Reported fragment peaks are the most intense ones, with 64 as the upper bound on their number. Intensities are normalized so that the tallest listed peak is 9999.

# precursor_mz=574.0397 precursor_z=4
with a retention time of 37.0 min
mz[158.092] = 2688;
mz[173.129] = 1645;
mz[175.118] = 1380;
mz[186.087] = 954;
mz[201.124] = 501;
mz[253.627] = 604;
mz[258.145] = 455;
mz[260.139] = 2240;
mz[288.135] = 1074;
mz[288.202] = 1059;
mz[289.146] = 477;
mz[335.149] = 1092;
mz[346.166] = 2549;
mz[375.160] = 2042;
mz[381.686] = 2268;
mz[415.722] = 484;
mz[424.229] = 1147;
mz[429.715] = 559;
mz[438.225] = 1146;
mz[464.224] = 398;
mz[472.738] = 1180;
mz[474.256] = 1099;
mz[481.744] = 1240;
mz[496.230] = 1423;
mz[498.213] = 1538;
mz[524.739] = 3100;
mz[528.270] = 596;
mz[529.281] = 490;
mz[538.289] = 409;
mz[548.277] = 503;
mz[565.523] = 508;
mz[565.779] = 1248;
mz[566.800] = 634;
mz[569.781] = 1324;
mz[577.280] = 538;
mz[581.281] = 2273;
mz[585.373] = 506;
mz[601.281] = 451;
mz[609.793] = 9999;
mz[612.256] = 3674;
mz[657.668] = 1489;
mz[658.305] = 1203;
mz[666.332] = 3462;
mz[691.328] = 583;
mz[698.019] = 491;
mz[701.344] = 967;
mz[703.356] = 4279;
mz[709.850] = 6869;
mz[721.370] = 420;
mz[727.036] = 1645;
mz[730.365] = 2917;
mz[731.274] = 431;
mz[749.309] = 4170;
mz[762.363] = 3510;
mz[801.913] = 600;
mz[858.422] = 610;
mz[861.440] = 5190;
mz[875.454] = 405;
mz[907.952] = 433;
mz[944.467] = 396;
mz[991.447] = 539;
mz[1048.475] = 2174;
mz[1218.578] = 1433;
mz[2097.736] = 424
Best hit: NAHRPDAISLGLGK(+114.04)HNYC(+57.02)R (high)
Modified residues: a diglycine remnant of ubiquitin on K14 and carbamidomethylation on C18 | Elemental formula: C96H153N35O29S | Monoisotopic mass: 2292.1294 Da | Mass error: +0.1 ppm | Share of listed intensity explained: 77% | Cleavages seen: 17 of 18 | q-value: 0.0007 | Species: Mus musculus | Neutral mass: 2292.130 Da | Peptide ends: one end was not made by the enzyme
What each peak is:
- 158.092: a2
- 173.129: internal-IS-CO
- 175.118: y1
- 186.087: b2
- 201.124: internal-IS
- 258.145: internal-SLG
- 335.149: y2
- 346.166: b6++
- 375.160: y5++
- 381.686: b7++
- 429.715: b8-NH3++
- 438.225: b8++
- 472.738: b9-H2O++
- 481.744: b9++
- 496.230: y6++
- 498.213: y3
- 524.739: y7++
- 529.281: b10-H2O++
- 538.289: b10++
- 566.800: b11++
- 569.781: precursor-NH3++++
- 581.281: y8++
- 601.281: y9-NH3++
- 609.793: y9++
- 612.256: y4
- 657.668: y16+++
- 666.332: y10++
- 691.328: b6
- 701.344: y11-NH3++
- 703.356: y17+++
- 709.850: y11++
- 727.036: y18+++
- 749.309: y5
- 762.363: b7
- 801.913: y13++
- 858.422: b8-NH3
- 875.454: b8
- 907.952: y15++
- 944.467: b9-H2O
- 991.447: y6
- 1048.475: y7
- 1218.578: y9

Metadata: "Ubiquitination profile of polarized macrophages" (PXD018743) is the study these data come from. Sample from Mus musculus. The sample: material: macrophages; treatment: interleukin-4; extract: K-ε-GG ubiquitin remnant peptide enrichment. The peptides result from digestion with trypsin. Acquisition details: instrument Q Exactive, fragmentation HCD.